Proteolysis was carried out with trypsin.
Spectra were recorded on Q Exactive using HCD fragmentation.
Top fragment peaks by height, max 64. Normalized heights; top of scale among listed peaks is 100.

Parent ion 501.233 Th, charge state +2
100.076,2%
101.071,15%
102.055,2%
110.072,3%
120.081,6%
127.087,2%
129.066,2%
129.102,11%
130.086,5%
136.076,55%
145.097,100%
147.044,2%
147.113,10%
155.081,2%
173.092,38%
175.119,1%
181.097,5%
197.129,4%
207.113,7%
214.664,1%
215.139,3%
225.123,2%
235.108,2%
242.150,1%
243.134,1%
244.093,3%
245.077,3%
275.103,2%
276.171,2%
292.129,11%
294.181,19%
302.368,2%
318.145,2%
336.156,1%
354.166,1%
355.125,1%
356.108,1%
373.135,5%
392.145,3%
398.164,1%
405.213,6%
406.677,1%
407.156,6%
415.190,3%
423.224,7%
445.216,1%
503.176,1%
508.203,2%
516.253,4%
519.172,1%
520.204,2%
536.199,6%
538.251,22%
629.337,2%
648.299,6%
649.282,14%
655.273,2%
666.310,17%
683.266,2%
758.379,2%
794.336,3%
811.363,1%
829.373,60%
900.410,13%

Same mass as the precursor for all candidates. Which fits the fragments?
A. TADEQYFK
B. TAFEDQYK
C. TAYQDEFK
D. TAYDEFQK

Candidate C, TAYQDEFK.

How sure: 99%
Peaks accounted for: 101.071 -> imm Q; 102.055 -> imm E; 120.081 -> imm F; 129.102 -> y1-H2O+; 130.086 -> y1-NH3+; 136.076 -> imm Y; 145.097 -> a2+; 147.113 -> y1+; 155.081 -> b2-H2O+; 173.092 -> b2+; 207.113 -> int AY-CO; 235.108 -> int AY; 244.093 -> int QD; 245.077 -> int DE; 276.171 -> y2-H2O+; 292.129 -> int YQ; 294.181 -> y2+; 318.145 -> b3-H2O+; 336.156 -> b3+; 355.125 -> int QDE-H2O; 373.135 -> int QDE; 392.145 -> int DEF; 405.213 -> y3-H2O+; 406.677 -> y6-NH3++; 407.156 -> int YQD; 415.190 -> y6++; 423.224 -> y3+; 520.204 -> int QDEF; 536.199 -> int YQDE; 538.251 -> y4+; 648.299 -> y5-H2O+; 649.282 -> y5-NH3+; 666.310 -> y5+; 811.363 -> y6-H2O+; 829.373 -> y6+; 900.410 -> y7+